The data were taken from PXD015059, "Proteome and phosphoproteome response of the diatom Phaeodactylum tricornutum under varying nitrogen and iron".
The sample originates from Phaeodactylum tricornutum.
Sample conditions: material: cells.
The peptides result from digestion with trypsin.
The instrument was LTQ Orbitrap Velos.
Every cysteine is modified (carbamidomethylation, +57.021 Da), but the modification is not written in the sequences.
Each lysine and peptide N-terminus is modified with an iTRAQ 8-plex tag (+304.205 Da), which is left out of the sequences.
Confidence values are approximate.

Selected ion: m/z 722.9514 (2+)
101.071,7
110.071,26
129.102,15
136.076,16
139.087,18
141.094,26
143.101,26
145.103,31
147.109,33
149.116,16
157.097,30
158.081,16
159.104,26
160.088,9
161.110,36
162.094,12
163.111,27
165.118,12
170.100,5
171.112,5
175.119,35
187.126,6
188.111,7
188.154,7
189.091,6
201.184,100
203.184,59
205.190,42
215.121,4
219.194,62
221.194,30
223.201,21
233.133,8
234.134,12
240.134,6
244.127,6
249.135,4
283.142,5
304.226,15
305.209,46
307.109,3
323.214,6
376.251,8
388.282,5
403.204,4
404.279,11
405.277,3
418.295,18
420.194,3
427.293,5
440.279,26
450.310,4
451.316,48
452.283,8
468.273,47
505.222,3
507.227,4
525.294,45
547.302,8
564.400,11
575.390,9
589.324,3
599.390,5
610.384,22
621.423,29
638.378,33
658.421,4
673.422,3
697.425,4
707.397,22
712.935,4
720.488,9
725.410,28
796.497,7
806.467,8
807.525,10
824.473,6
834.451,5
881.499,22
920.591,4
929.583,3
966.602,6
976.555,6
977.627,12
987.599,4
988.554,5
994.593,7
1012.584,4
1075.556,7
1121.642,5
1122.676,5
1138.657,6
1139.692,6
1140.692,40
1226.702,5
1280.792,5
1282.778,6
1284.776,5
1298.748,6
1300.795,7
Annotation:
- 136.08: imm Y
- 244.13: SVG internal
- 305.21: intact tag
- 440.28: a1
- 451.32: y1
- 468.27: b1
- 525.29: b2
- 564.40: y2
- 610.38: a3
- 621.42: y3
- 638.38: b3
- 707.40: b4-H2O
- 720.49: y4
- 725.41: b4
- 806.47: b5-H2O
- 807.53: y5
- 824.47: b5
- 881.50: b6
- 977.63: y7
Peptide candidates:
1. YGLSVGLK (99%)
Formula: C53[13C]14H113N15[15N]2O17 | Theoretical neutral mass: 1443.8911 Da | Error: -2.0 ppm | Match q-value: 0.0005 | Species: Phaeodactylum tricornutum | Observed mass: 1443.888 Da | Residues the ladder does not order: none